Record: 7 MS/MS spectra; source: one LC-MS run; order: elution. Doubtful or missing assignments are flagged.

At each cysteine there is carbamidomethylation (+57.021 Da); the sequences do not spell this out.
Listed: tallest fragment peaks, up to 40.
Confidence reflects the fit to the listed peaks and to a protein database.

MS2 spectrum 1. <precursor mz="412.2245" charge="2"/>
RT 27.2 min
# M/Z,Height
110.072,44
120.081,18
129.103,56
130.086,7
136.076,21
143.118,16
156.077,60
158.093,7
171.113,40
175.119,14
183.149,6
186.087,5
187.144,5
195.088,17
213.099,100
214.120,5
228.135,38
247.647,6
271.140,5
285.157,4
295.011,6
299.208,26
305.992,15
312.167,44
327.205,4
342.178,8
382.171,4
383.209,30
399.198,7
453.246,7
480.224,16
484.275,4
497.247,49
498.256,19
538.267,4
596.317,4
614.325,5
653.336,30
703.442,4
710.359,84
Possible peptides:
1. LGGVNAVGH (confidence 99%)
Formula: C35H58N12O11
Theoretical neutral mass: 822.4348 Da
Error: -0.4 ppm
Labelled peaks:
110.072: imm. H
143.118: a2
156.077: y1
158.093: int. NA-CO
171.113: b2
186.087: int. NA
195.088: y2-H2O
213.099: y2
214.120: int. VN
228.135: b3
271.140: int. GVN
285.157: int. VNA
299.208: a4
312.167: y3
327.205: b4
342.178: int. GVNA
383.209: y4
480.224: y5-NH3
497.247: y5
596.317: y6
653.336: y7
710.359: y8

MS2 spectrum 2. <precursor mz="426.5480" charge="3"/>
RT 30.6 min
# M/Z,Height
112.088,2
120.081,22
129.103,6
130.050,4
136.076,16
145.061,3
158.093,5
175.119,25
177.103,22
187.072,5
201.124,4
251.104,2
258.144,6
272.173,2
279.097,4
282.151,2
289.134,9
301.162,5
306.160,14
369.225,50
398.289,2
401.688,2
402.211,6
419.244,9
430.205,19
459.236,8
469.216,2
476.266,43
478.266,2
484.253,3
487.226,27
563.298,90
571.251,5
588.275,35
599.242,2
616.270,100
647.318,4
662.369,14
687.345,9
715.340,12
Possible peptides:
1. RSGEGEVSGLMR (confidence 99%)
Formula: C50H88N18O19S
Theoretical neutral mass: 1276.6194 Da
Error: +2.2 ppm
Labelled peaks:
112.088: imm. R-NH3
145.061: int. SG
158.093: y1-NH3
175.119: y1
187.072: int. GE
258.144: int. SGL
282.151: y5^2
289.134: y2-NH3
301.162: b3
306.160: y2
401.688: b8^2
402.211: a4
419.244: y3
430.205: b4
459.236: y4-NH3
469.216: b5-H2O
476.266: y4
487.226: b5
563.298: y5
588.275: a6
599.242: b6-NH3
616.270: b6
662.369: y6
687.345: a7
715.340: b7

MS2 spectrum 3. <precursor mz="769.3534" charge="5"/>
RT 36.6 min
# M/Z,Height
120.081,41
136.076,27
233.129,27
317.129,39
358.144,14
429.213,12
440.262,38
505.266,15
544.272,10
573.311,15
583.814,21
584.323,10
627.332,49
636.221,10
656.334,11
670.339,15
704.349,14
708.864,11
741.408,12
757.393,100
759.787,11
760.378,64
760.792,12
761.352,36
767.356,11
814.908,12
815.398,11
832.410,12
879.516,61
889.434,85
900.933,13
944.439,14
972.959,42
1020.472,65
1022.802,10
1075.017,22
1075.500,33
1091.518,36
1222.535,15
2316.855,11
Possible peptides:
1. KQGSGSSQPMEVQEGYGFGSGDDPYSSAEPHVSGVKR as its M+1 isotope (confidence 55%)
2. KQ(deam)GSGSSQPMEVQEGYGFGSGDDPYSSAEPHVSGVKR (confidence 15%)
3. KQGSGSSQ(deam)PMEVQEGYGFGSGDDPYSSAEPHVSGVKR (confidence 15%)
Labelled peaks for the first candidate:
120.081: imm. F
136.076: imm. Y
358.144: int. PME
429.213: b9^2
440.262: y8^2
505.266: y14^3
583.814: y11^2
627.332: y12^2
708.864: y13^2
757.393: y14^2
814.908: y15^2
879.516: y8
900.933: y17^2
944.439: y18^2
972.959: y19^2
1075.017: y21^2

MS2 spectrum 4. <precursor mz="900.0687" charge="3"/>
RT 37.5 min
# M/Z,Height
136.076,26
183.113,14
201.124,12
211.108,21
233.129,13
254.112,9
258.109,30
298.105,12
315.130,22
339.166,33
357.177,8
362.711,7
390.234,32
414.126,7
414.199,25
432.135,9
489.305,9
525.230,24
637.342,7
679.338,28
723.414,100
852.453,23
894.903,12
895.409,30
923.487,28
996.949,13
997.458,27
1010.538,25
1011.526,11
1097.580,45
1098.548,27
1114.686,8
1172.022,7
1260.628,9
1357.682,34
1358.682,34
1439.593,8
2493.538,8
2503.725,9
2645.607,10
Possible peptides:
1. EVQEGYGFGSGDDPYSSAEPHVSGVK (confidence 90%)
Formula: C117H168N30O44
Theoretical neutral mass: 2697.1831 Da
Error: +0.4 ppm
Labelled peaks:
136.076: imm. Y
201.124: a2
211.108: b2-H2O
258.109: int. QE
315.130: int. QEG
339.166: b3-H2O
357.177: b3
390.234: y4
414.199: int. VQEG
489.305: y5
525.230: b5-H2O
679.338: y13^2
723.414: y7
852.453: y8
894.903: y18^2
923.487: y9
996.949: y20^2
997.458: y20^2 M+1
1010.538: y10
1097.580: y11
1260.628: y12
1357.682: y13
1358.682: y13 M+1

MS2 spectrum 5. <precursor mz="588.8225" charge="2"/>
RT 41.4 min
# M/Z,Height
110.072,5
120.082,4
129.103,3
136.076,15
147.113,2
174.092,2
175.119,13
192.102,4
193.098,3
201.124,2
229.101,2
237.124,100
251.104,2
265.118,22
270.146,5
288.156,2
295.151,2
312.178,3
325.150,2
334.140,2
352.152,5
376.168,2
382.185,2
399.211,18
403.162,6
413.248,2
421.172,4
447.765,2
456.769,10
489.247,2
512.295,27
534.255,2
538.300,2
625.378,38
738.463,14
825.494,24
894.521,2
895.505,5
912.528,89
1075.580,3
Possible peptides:
1. TYSSLLLSHR (confidence 99%)
Formula: C52H85N15O16
Theoretical neutral mass: 1175.6299 Da
Error: +0.5 ppm
Labelled peaks:
110.072: imm. H
136.076: imm. Y
175.119: y1
201.124: int. SL
237.124: a2
251.104: int. YS
265.118: b2
270.146: int. SSL-H2O
288.156: int. SSL
295.151: y2-NH3
312.178: y2
334.140: b3-H2O
352.152: b3
382.185: y3-NH3
399.211: y3
413.248: y7^2
421.172: b4-H2O
447.765: y8-H2O^2
456.769: y8^2
512.295: y4
534.255: b5-H2O
538.300: y9^2
625.378: y5
738.463: y6
825.494: y7
894.521: y8-H2O
895.505: y8-NH3
912.528: y8

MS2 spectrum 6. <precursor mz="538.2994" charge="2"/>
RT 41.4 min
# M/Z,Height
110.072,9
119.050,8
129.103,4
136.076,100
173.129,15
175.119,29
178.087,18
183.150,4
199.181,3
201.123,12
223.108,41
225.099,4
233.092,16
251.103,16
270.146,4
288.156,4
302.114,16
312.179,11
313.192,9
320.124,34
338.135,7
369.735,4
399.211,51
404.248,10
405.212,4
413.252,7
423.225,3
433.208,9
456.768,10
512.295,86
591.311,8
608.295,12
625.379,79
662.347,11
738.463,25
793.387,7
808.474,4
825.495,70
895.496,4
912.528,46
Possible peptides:
1. YSSLLLSHR (confidence 99%)
Formula: C48H78N14O14
Theoretical neutral mass: 1074.5822 Da
Error: +1.9 ppm
Labelled peaks:
110.072: imm. H
136.076: imm. Y
173.129: int. SL-CO
175.119: y1
201.123: int. SL
223.108: a2
225.099: int. SH
233.092: b2-H2O
251.103: b2
270.146: int. SSL-H2O
288.156: int. SSL
312.179: y2
313.192: y5^2
320.124: b3-H2O
338.135: b3
369.735: y6^2
399.211: y3
404.248: y7-H2O^2
413.252: y7^2
433.208: b4-H2O
456.768: y8^2
512.295: y4
625.379: y5
738.463: y6
808.474: y7-NH3
825.495: y7
895.496: y8-NH3
912.528: y8

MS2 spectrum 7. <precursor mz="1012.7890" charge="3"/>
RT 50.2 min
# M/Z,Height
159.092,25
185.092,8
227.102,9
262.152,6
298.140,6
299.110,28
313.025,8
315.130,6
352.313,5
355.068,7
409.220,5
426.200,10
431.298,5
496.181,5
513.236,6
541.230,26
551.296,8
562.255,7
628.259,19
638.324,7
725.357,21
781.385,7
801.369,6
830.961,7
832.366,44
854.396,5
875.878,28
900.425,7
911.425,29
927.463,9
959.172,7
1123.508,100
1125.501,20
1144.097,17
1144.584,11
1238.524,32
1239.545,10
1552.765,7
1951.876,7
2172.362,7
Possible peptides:
1. ISWVEGEVEAWSPEAQDPDGESSAAFSR (confidence 90%)
Formula: C132H190N34O49
Theoretical neutral mass: 3035.3421 Da
Error: +1.0 ppm
Labelled peaks:
159.092: imm. W
185.092: int. SP
227.102: int. PE
262.152: y2
298.140: int. PEA
315.130: int. AQD
409.220: y3
426.200: int. PEAQ
541.230: int. PEAQD
551.296: y5
562.255: y11^2
638.324: y6
725.357: y7
801.369: b7
832.366: y16^2
854.396: y8
875.878: y17^2
911.425: y9
1123.508: y11
1238.524: y12

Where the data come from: The specimen is from Homo sapiens. The fragmentation method was HCD.